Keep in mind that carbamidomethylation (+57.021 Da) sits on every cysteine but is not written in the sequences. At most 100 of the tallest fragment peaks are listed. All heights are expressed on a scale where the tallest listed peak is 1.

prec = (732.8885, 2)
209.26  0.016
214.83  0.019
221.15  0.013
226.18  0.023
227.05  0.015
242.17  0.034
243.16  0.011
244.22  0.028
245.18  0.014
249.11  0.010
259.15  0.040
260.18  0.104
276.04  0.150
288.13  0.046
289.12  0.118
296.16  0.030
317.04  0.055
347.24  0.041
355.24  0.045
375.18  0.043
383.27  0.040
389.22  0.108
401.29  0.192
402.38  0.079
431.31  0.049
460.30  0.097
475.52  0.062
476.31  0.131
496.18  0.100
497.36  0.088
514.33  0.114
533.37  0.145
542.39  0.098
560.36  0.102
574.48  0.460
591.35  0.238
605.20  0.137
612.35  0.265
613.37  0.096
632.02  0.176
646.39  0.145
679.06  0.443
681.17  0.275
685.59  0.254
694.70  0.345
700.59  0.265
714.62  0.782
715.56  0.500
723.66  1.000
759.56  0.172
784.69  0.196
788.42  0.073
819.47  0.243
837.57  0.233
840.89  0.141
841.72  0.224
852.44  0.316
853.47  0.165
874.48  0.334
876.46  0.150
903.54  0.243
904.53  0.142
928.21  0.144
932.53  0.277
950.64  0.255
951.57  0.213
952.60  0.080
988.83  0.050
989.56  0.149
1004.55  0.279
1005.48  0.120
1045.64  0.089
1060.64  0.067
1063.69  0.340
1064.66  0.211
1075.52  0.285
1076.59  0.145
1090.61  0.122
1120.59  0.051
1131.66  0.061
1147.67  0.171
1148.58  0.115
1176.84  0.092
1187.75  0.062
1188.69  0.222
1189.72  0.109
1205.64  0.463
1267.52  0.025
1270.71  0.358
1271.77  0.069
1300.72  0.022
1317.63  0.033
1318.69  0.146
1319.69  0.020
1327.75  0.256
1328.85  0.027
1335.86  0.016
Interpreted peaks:
  723.66 precursor-H2O(2+)
  1205.64 b11
  1270.71 y11
  874.48 b8
  932.53 y8
  1327.75 y12
  819.47 y7
  591.35 y5
  759.56 b7
  1318.69 b12
  646.39 b6
  533.37 b5
  1090.61 b10
  260.18 y2
  1045.64 y9
  1271.77 y11 13C
  1187.75 b11-H2O
  375.18 y3
  242.17 y2-H2O
  1328.85 y12 13C
  1300.72 b12-H2O
  1319.69 b12 13C
Leading candidate: HGPQILIDTDDLK
ID confidence: very high, 98%
Formula: C64H105N17O22 | Error: +0.3 ppm | Share of listed intensity explained: 28% | Bond coverage: 10 of 12 | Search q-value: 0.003 | Organism: Staphylococcus aureus | Specificity: one end was not made by the enzyme

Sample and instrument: Source organism: Staphylococcus aureus subsp. aureus str. Newman. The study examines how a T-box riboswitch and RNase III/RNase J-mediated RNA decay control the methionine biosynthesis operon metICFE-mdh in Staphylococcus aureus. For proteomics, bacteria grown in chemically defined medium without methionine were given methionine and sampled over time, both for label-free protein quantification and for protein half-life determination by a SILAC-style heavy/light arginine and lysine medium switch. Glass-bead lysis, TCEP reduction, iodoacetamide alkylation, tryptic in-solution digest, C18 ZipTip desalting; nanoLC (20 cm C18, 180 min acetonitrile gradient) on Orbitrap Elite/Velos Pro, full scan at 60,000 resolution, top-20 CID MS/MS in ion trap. Conditions of this sample: strain: Newman; material: cells; medium: chemically defined medium without methionine; treatment: methionine addition after methionine deprivation; dose: 10 mM methionine. enzyme=trypsin. Fragment masses are of low resolution, good to about 0.5 m/z.